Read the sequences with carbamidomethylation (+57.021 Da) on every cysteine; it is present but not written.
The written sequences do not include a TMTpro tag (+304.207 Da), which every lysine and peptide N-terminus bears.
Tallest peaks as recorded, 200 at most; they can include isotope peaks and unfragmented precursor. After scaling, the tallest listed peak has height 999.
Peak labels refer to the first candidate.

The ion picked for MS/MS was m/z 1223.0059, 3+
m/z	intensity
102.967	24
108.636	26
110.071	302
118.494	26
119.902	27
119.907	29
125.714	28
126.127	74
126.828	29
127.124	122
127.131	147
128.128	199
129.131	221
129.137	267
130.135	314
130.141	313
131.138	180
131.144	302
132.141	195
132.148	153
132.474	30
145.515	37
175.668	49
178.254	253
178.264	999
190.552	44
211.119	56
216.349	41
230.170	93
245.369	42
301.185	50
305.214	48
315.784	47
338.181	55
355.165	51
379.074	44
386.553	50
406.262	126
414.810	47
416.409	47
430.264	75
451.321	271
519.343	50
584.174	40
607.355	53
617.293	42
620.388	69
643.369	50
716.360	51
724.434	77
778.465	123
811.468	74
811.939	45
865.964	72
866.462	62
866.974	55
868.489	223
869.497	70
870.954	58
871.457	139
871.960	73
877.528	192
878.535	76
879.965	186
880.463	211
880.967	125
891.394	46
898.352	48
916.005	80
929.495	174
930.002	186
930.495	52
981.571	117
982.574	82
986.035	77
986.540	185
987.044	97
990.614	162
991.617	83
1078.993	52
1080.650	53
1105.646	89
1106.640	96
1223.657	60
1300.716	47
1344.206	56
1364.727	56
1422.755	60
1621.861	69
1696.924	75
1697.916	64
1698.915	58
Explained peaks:
451.321 y_1+ +K
724.434 y_3+ +CI
811.468 y_4+ +S
868.489 y_5+ +G
981.571 y_6+ +I
1080.650 y_7+ +V
1300.716 y_9+ +GY
1696.924 y_13+
406.262 b_1+ +T
519.343 b_2+ +L
620.388 b_3+ +T
778.465 b_5+ +GT
877.528 b_6+ +V
990.614 b_7+ +I
1105.646 b_8+ +D
1364.727 b_11+ +SGD
1621.861 b_14+ +GVT
879.965 b_15++ +H
929.495 b_16++ +V
986.035 b_17++ +I
870.954 b_15-H2O++
338.181 internal-VTH
617.293 internal-PVAEGY
110.071 imm H
305.214 intact tag
126.127 reporter ion
127.124 reporter ion
127.131 reporter ion
128.128 reporter ion
129.131 reporter ion
129.137 reporter ion
130.135 reporter ion
130.141 reporter ion
131.138 reporter ion
131.144 reporter ion
132.141 reporter ion
132.148 reporter ion
869.497 y_5+ M+1
878.535 b_6+ M+1
880.463 b_15++ M+1
880.967 b_15++ M+2
930.002 b_16++ M+1
930.495 b_16++ M+2
982.574 y_6+ M+1
991.617 b_7+ M+1
1106.640 b_8+ M+1
1697.916 y_13+ M+1
1698.915 y_13+ M+2
Match: TLTGTVIDSGDGVTHVIPVAEGYVIGSCIK
Assignment confidence: very strong, 99%
Monoisotopic mass: 3665.9835 Da | Bonds covered: 19 of 29 | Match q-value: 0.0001 | Protein match: Actin-related protein 3 (Actr3, Q99JY9) | Position in protein: 162-191 | Observed mass: 3665.996 Da

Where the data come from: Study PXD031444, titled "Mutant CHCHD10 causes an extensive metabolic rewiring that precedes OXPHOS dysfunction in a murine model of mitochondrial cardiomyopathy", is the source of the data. The sample originates from Mus musculus. Experimental condition: material: heart. Protein digestion was performed with trypsin. Instrument: Orbitrap Fusion Lumos (fragmentation by HCD).